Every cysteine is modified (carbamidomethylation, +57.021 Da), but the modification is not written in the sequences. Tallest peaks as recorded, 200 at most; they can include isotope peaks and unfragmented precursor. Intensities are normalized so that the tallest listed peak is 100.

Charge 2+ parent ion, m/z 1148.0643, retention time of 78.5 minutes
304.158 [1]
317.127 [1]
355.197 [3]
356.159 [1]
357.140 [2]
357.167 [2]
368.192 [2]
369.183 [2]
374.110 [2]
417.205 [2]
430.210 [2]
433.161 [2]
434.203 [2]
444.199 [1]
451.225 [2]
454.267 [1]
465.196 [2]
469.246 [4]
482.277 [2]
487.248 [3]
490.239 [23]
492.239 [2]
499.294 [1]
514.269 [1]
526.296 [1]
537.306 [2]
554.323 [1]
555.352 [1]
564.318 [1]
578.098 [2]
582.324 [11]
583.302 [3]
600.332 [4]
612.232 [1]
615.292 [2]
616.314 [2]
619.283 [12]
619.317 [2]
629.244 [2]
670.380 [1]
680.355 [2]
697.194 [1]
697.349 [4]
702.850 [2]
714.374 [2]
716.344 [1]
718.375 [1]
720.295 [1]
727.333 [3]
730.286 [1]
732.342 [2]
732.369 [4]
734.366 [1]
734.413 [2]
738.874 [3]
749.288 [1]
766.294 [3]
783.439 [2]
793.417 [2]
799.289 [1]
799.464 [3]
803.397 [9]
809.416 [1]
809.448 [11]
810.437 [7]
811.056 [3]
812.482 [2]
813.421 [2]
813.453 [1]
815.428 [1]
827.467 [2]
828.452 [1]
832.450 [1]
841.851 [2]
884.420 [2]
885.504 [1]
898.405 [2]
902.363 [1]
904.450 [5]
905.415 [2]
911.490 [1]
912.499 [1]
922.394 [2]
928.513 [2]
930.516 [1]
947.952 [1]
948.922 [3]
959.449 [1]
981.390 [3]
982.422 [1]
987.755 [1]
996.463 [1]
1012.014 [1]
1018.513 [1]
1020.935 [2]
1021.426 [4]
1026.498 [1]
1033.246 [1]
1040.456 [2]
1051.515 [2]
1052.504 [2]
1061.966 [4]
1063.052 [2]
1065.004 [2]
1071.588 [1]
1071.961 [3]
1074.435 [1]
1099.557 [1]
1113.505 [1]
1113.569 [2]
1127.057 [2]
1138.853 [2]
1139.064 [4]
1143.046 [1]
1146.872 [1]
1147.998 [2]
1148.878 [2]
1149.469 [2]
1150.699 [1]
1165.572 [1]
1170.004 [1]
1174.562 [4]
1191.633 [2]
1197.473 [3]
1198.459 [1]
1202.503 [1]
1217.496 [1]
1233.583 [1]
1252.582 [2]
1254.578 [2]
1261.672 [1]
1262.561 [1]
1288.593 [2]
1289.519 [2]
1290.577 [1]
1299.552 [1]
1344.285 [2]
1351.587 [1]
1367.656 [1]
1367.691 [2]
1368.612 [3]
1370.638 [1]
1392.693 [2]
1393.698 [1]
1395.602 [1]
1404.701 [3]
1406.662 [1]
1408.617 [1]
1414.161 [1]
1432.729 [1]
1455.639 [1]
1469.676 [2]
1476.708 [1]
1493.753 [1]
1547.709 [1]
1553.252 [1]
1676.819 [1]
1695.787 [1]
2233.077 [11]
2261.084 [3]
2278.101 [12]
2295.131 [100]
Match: GNTTILNLTDSNFTALEWER (confidence 99%)
Mods: none
Precursor error: -1.7 ppm
From protein: Aminopeptidase (SAMN05444388_11423, A0A1M5UJM0)
Observed mass: 2294.114 Da
Residues the ladder does not order: G1-T3, T4-I5, E19-R20
Annotated peaks: y2 (304.16), b4-H2O (356.16), b4-NH3 (357.14), NFTA internal (434.20), b5-H2O (469.25), b5 (487.25), y3 (490.24), b6-H2O (582.32), b6-NH3 (583.30), b6 (600.33), y4 (619.28), b7-NH3 (697.35), b7 (714.37), y5 (732.37), a8 (799.46), y6 (803.40), b8-H2O (809.45), b8-NH3 (810.44), b8 (827.47), y7 (904.45), b9-NH3 (911.49), b9 (928.51), y17++ (1012.01), b10-NH3 (1026.50), y8 (1051.52), p-H2O++ (1139.06), y9 (1165.57), y10 (1252.58), b16 (1676.82), y14 (1695.79)

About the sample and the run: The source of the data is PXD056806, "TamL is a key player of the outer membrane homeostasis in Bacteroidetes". Organism(s): Flavobacterium johnsoniae. Experimental condition: medium: CYE medium. Proteins were proteolysed with trypsin. Source instrument: timsTOF Pro.